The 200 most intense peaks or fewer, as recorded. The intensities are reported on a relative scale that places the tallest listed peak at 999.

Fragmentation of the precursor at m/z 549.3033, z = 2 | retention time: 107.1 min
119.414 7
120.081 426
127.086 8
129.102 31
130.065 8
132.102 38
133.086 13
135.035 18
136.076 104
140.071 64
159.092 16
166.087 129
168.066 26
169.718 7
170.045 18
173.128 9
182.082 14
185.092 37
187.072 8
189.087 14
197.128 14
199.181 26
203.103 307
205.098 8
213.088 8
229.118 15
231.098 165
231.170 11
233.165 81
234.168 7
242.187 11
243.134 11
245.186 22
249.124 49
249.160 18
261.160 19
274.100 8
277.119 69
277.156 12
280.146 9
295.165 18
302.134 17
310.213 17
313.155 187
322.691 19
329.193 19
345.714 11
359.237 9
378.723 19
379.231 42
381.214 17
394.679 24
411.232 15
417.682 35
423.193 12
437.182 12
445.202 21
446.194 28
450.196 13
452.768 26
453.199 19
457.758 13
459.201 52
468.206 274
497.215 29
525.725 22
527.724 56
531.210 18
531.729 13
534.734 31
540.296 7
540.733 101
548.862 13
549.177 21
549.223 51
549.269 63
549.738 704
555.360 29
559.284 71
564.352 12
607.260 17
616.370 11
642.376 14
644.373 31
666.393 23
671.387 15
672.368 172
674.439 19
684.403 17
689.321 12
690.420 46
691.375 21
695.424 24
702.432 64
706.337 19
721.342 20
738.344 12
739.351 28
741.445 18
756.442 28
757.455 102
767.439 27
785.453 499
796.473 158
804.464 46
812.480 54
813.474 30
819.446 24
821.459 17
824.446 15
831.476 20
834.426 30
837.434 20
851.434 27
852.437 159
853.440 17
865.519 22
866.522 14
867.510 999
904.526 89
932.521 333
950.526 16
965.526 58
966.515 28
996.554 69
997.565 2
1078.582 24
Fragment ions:
120.081 imm F
166.087 y_1
203.103 a_2
213.088 b_2-H2O
231.098 b_2
233.165 internal-LF-CO
234.168 internal-LF-CO+i
261.160 internal-LF
280.146 b_5²⁺
302.134 b_3
313.155 y_2
329.193 internal-ATR
457.758 b_8-H2O²⁺
540.296 p-H2O²⁺
559.284 b_5
644.373 a_6
672.368 b_6
695.424 y_5
757.455 a_7
767.439 b_7-H2O
785.453 b_7
796.473 y_6
867.510 y_7
904.526 a_8
932.521 b_8
996.554 y_8
997.565 y_8+i
Ranked matches:
- TEATRILFF (99%)
PTMs: none
Elemental formula: C52H80N12O14
Calculated monoisotopic mass: 1096.5917 Da
Precursor mass error: +0.3 ppm
Bond coverage: 8 of 8
From protein: 26S proteasome non-ATPase regulatory subunit 8 (PSMD8, P48556)
Position in protein: 285-293
Organism: Homo sapiens

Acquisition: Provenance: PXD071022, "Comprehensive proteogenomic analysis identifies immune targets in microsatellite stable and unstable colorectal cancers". Species: Homo sapiens. Conditions of this sample: material: primary tumor tissue (colon); clinical group: colorectal signet ring cell carcinoma; extract: HLA class I peptides (W6/32 immunoprecipitation). Measurement was carried out with no protease digestion. These spectra were measured on Orbitrap Ascend.